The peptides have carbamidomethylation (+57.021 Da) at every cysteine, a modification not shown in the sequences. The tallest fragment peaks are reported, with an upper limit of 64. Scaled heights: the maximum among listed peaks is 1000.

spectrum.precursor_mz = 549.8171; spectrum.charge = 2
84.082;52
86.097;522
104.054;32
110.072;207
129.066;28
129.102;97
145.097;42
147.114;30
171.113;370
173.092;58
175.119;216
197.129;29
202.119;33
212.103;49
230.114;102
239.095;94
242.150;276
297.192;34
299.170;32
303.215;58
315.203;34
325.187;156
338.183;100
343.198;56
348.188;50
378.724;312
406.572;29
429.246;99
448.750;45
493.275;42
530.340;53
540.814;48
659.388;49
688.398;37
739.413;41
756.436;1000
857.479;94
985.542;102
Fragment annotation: y6 at 756.44, immonium L/I at 86.10, b2 at 171.11, y6^2 at 378.72, b3 at 242.15, y1 at 175.12, b4-H2O at 325.19, int. GAT at 230.11, y9 at 985.54, y7^2 at 429.25, y7 at 857.48, int. AT at 173.09, y2 at 303.22, b4 at 343.20, y4 at 530.34, immonium K-NH3 at 84.08, y5 at 659.39, int. GAT-H2O at 212.10, p-H2O^2 at 540.81, int. AT-CO at 145.10, y9^2 at 493.28, y6-NH3 at 739.41, a4 at 315.20, int. GA at 129.07
Leading candidate: LGATPEQVKR
Estimated confidence: 99%
PTMs: none
Molecular formula: C47H83N15O15
Bonds covered: 8 of 9
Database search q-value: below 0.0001
Source protein: Aromatic-amino-acid aminotransferase (tyrB, P95468)
Protein's organism: Paracoccus denitrificans
Measured neutral mass: 1097.620 Da
Order taken from the database: Q7-V8

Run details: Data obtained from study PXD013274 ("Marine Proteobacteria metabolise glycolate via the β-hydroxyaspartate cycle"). Species: Paracoccus denitrificans PD1222. Recorded for this sample: strain: PD1222; material: cells; time: mid-exponential phase; extract: SDS lysate, tryptic peptides (SP3). Digestion enzyme: trypsin. Data were collected on Q Exactive.